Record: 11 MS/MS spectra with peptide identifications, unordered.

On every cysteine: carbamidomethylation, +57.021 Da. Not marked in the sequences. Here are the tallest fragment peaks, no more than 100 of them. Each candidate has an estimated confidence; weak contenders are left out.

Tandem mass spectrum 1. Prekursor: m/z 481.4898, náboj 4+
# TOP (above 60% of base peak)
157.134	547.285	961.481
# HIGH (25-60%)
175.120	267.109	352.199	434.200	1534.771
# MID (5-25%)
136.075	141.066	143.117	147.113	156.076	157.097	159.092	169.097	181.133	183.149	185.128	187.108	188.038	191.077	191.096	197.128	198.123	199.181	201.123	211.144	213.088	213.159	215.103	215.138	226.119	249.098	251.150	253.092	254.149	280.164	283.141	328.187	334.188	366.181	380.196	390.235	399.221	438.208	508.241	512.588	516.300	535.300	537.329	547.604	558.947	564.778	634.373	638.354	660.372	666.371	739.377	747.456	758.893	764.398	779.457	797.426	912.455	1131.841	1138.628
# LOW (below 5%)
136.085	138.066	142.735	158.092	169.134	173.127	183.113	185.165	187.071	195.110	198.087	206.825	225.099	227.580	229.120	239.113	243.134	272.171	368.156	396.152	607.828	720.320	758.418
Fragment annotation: {"y1 +R": 175.120, "y4 +SGD": 434.200, "y5 +L": 547.285, "y6 +L": 660.372, "y7 +H": 797.426, "y7++": 399.221, "y8 +D": 912.455, "y10 +LL": 1138.628, "y11++ +H": 638.354, "y13++ +SD": 739.377, "y14 +G": 1534.771, "b2 +AI": 185.128, "y1-NH3": 158.092, "y14-H2O++": 758.893, "a2": 157.134, "internal DHL": 366.181}
Best candidate: AIGM[Oxidation]GSDHLLDHLLSGDR, probability 0.99

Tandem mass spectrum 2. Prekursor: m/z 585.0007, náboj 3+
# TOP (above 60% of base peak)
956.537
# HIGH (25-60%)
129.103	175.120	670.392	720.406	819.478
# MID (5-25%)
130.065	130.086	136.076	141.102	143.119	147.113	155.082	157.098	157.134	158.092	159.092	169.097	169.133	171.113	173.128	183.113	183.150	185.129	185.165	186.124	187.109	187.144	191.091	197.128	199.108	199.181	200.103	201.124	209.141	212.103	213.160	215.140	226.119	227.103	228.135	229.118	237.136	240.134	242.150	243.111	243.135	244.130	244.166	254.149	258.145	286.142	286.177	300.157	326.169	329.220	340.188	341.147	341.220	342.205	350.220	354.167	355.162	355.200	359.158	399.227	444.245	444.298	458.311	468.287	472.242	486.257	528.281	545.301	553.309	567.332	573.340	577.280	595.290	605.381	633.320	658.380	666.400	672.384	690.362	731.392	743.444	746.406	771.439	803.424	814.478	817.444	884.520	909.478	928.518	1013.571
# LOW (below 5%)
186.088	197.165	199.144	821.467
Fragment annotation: {"y1 +R": 175.120, "y4 +VAV": 444.298, "y5 +E": 573.340, "y6 +P": 670.392, "y7 +T": 771.439, "y8 +I": 884.520, "y9 +E": 1013.571, "b2 +GV": 157.098, "b3 +S": 244.130, "y1-NH3": 158.092, "b3-H2O": 226.119, "a2": 129.103}
Best candidate: GVSGILNVEITPEVAVR, probability 0.99

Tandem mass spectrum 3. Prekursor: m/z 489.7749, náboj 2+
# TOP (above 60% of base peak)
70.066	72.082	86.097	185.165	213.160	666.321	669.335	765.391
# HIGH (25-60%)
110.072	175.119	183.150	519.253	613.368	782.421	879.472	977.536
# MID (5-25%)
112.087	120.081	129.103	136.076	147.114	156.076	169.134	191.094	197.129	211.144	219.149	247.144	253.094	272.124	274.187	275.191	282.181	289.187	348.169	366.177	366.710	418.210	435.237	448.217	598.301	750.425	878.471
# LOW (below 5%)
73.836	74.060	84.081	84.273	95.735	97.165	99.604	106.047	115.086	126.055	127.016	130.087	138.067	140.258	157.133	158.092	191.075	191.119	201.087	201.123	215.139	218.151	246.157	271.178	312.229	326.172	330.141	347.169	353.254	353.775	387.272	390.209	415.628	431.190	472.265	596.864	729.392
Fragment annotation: {"y1 +R": 175.119, "y3 +PY": 435.237, "y4 +Y": 598.301, "y5 +A": 669.335, "y6 +L": 782.421, "y7 +P": 879.472, "b2 +VP": 197.129, "y1-NH3": 158.092, "y3-NH3": 418.210, "y6-NH3": 765.391, "a2": 169.134, "internal PL-CO": 183.150, "internal PL": 211.144, "internal PLA": 282.181, "imm(P)": 70.066, "imm(V)": 72.082, "imm(L/I)": 86.097, "imm(R-NH3)": 112.087, "imm(Y)": 136.076}
Best candidate: VPLAYPYR, probability 0.98

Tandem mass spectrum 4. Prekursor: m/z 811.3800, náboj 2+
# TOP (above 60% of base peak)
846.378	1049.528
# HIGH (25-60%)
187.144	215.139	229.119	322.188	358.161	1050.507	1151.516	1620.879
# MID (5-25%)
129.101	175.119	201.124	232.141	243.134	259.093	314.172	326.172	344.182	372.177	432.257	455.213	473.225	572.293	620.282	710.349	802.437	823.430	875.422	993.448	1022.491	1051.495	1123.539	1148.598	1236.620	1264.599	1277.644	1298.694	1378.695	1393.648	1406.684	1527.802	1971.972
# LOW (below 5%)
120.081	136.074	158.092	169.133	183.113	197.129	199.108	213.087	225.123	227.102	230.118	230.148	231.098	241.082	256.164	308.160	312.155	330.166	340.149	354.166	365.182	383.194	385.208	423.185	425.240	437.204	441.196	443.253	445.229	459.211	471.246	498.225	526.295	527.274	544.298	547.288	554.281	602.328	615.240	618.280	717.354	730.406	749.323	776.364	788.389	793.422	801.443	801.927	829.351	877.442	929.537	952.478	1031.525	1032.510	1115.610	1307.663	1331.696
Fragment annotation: {"y1 +R": 175.119, "y2 +G": 232.141, "y5 +CLD": 620.282, "y6 +E": 749.323, "y7 +P": 846.378, "y8 +F": 993.448, "y10 +TG": 1151.516, "y11 +L": 1264.599, "y12 +E": 1393.648, "b2 +VE": 229.119, "b3 +E": 358.161, "b4 +L": 471.246, "b5 +T": 572.293, "y1-NH3": 158.092, "y7-NH3": 829.351, "b3-H2O": 340.149, "b5-H2O": 554.281, "a2": 201.124, "a3": 330.166, "a4": 443.253, "a5": 544.298, "internal ELT-H2O": 326.172, "internal ELT": 344.182, "internal EEL-H2O": 354.166, "internal EEL": 372.177, "internal EELT": 473.225, "imm(F)": 120.081}
Best candidate: VEELTGFPECLDGR, probability 0.99

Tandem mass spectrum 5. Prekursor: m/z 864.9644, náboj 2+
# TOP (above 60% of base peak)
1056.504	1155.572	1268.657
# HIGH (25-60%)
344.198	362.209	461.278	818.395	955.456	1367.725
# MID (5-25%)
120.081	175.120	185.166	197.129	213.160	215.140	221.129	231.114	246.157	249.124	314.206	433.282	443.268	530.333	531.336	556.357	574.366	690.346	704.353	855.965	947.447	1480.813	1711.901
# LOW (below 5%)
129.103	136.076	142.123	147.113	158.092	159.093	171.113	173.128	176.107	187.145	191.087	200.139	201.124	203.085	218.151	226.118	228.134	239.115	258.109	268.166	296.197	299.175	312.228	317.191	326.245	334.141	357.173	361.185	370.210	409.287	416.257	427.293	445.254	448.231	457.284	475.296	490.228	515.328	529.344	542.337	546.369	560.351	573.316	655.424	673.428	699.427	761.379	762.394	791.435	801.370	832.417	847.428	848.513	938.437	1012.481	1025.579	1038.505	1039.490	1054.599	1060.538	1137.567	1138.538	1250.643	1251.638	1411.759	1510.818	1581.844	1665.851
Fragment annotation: {"y1 +R": 175.120, "y2 +A": 246.157, "y3 +A": 317.191, "y4 +Q": 445.254, "y5 +Q": 573.316, "y6 +M": 704.353, "y7 +N": 818.395, "y8 +H": 955.456, "y9 +T": 1056.504, "y10 +V": 1155.572, "y11 +I": 1268.657, "y12 +V": 1367.725, "y13 +I": 1480.813, "y14 +T": 1581.844, "y14++": 791.435, "b2 +FT": 249.124, "b3 +I": 362.209, "b4 +V": 461.278, "b5 +I": 574.366, "b6 +V": 673.428, "b9 +THN": 1025.579, "y1-NH3": 158.092, "y7-NH3": 801.370, "y8-NH3": 938.437, "y10-H2O": 1137.567, "y10-NH3": 1138.538, "y11-H2O": 1250.643, "y11-NH3": 1251.638, "b2-H2O": 231.114, "b3-H2O": 344.198, "b4-H2O": 443.268, "b5-H2O": 556.357, "b6-H2O": 655.424, "a2": 221.129, "a4": 433.282, "a5": 546.369, "parent-H2O++": 855.965, "internal VT-CO": 173.128, "internal IV-CO": 185.166, "internal TI-CO": 187.145, "internal TI-H2O": 197.129, "internal VT": 201.124, "internal IV": 213.160, "internal TI": 215.140, "internal TH": 239.115, "internal TIV-H2O": 296.197, "internal VIV": 312.228, "internal TIV": 314.206, "internal IVI": 326.245, "internal TIVI": 427.293, "imm(F)": 120.081}
Best candidate: FTIVIVTHNMQQAAR, probability 0.99

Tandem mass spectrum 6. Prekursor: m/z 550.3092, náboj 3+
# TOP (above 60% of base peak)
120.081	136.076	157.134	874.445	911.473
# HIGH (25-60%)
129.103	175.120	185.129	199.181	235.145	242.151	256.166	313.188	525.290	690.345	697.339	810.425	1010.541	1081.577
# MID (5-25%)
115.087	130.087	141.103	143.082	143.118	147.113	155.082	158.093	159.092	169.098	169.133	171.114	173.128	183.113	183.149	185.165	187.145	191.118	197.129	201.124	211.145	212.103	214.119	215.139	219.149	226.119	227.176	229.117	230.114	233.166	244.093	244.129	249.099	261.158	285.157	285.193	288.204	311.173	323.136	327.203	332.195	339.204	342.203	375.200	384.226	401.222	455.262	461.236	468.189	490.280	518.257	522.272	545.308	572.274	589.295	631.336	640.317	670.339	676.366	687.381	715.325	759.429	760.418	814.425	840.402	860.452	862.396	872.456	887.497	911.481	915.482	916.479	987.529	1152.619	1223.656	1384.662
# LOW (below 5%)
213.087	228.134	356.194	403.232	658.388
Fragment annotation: {"y1 +R": 175.120, "y4 +HNV": 525.290, "y5 +D": 640.317, "y6 +G": 697.339, "y7 +L": 810.425, "y8 +T": 911.473, "y9 +V": 1010.541, "y10 +A": 1081.577, "y11 +A": 1152.619, "y12 +A": 1223.656, "b2 +AI": 185.129, "b3 +A": 256.166, "b4 +A": 327.203, "y1-NH3": 158.093, "a2": 157.134, "internal AAA": 214.119, "internal AAV": 242.151, "internal AAVA": 313.188}
Best candidate: AIAAVAAAVTLGDHNVR, probability 0.99

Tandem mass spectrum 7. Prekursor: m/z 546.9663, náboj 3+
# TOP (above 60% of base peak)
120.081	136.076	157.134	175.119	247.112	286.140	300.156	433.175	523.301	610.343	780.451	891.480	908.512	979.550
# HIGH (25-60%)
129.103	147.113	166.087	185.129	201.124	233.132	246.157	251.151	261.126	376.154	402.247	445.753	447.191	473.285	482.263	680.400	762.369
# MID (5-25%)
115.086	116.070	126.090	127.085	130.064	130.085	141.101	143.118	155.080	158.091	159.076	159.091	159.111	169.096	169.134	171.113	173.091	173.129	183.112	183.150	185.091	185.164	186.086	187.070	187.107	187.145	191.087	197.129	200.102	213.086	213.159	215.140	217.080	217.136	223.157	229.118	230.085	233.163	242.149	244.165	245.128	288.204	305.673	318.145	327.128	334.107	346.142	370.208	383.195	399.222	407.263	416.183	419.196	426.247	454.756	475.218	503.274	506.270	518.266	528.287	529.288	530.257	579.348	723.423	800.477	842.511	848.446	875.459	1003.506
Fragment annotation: {"y1 +R": 175.119, "y4 +PGP": 426.247, "y5 +P": 523.301, "b6": 762.369, "b7 +I": 875.459, "b8 +Q": 1003.506, "y1-NH3": 158.091, "y5-NH3": 506.270, "imm(F)": 120.081}
Best candidate: KLDFEEIQIPPGPR, probability 0.90

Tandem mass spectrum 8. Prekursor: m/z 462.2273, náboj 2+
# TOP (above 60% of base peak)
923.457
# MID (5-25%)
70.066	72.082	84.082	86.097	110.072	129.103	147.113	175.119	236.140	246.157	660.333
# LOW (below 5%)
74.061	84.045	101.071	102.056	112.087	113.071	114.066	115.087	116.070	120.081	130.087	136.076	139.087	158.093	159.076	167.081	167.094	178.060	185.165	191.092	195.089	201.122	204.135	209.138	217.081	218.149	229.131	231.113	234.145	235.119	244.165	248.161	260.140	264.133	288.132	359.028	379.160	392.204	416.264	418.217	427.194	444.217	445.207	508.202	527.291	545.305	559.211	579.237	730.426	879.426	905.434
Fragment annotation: {"y1 +K": 147.113, "y2 +T": 248.161, "y1-H2O": 129.103, "y1-NH3": 130.087, "y4-NH3++": 201.122, "b5-H2O": 559.211, "a1": 101.071, "imm(V)": 72.082, "imm(T)": 74.061, "imm(Q-NH3)": 84.045, "imm(K-NH3)": 84.082, "imm(F)": 120.081}
Best candidate: QFDDAVTK, probability 0.90

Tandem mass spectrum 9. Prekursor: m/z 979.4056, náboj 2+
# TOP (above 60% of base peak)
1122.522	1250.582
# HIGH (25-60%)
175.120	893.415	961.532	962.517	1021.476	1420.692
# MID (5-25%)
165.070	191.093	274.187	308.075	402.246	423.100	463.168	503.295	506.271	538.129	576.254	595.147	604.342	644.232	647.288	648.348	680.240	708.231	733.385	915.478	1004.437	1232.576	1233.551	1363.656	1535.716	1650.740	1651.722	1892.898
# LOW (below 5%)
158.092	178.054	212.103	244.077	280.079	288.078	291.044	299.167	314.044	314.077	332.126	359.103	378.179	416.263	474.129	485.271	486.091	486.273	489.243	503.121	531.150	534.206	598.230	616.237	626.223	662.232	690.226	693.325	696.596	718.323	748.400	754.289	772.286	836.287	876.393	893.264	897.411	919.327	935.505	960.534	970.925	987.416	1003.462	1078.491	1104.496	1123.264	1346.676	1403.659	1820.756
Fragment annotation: {"y1 +R": 175.120, "y2 +V": 274.187, "y3 +Q": 402.246, "y4 +T": 503.295, "y5 +T": 604.342, "y6 +E": 733.385, "y7 +C": 893.415, "y8 +Q": 1021.476, "y9 +T": 1122.522, "y10 +Q": 1250.582, "y11 +L": 1363.656, "y12 +G": 1420.692, "y13 +D": 1535.716, "y14 +D": 1650.740, "b2 +M[Oxidation]C": 308.075, "b3 +D": 423.100, "b4 +D": 538.129, "b5 +G": 595.147, "b6 +L": 708.231, "b7 +Q": 836.287, "y1-NH3": 158.092, "y4-NH3": 486.273, "y7-NH3": 876.393, "y8-H2O": 1003.462, "y8-NH3": 1004.437, "y10-H2O": 1232.576, "y10-NH3": 1233.551, "y12-NH3": 1403.659, "b2-CH4SO": 244.077, "b3-CH4SO": 359.103, "b4-CH4SO": 474.129, "b5-CH4SO": 531.150, "b6-CH4SO": 644.232, "b6-H2O": 690.226, "b8-H2O": 919.327, "a2": 280.079, "a6": 680.240}
Best candidate: M[Oxidation]CDDGLQTQCETTQVR, probability 0.99

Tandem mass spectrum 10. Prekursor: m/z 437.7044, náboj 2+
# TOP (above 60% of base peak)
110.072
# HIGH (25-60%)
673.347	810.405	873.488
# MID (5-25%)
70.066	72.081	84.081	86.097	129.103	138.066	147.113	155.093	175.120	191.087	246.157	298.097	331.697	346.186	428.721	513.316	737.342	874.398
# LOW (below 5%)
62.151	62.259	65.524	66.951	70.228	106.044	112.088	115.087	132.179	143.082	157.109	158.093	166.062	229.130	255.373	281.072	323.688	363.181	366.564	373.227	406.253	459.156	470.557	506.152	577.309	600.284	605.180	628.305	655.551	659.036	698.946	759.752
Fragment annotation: {"y1 +R": 175.120, "y2 +A": 246.157, "y5 +M[Oxidation]AI": 577.309, "y6 +C": 737.342, "b2 +HC": 298.097, "y1-H2O": 157.109, "y1-NH3": 158.093, "y2-NH3": 229.130, "y5-CH4SO": 513.316, "y6-CH4SO": 673.347, "parent": 874.398, "imm(L/I)": 86.097, "imm(H)": 110.072, "imm(R-NH3)": 112.088}
Best candidate: HCM[Oxidation]AIAR, probability 0.98

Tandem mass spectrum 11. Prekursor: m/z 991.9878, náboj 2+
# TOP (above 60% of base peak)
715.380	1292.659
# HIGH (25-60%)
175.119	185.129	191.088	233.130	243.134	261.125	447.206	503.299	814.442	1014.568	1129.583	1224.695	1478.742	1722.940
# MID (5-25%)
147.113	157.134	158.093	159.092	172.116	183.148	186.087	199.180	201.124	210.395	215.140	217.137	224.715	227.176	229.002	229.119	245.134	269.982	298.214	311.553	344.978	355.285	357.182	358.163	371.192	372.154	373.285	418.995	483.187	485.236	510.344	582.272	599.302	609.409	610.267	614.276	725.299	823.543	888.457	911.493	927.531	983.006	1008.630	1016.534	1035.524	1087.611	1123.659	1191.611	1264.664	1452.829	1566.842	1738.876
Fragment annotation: {"y1 +R": 175.119, "y5": 503.299, "y7 +PD": 715.380, "y8 +V": 814.442, "y9 +I": 927.531, "y10 +S": 1014.568, "y11 +D": 1129.583, "y12 +Y": 1292.659, "y13 +W": 1478.742, "y15 +PY": 1738.876, "b2 +ML": 245.134, "y1-NH3": 158.093, "a2": 217.137, "internal SI": 201.124, "internal DL": 229.119, "internal PY-CO": 233.130, "internal PY": 261.125, "internal PYW": 447.206, "internal PYWY": 610.267, "internal PYWYD": 725.299, "imm(W)": 159.092}
Best candidate: MLPYWYDSIVPDLSAGR, probability 0.99

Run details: Derived from Streptomyces rimosus subsp. rimosus. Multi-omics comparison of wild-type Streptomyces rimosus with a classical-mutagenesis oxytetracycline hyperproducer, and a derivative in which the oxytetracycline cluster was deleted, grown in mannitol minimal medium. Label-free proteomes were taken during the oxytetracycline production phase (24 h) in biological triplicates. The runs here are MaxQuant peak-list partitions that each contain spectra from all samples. Protease for the digest: trypsin. What were the spectra measured on? Q Exactive HF. Peaks come from MaxQuant's processed lists, in which most multiply charged fragments are given as 1+.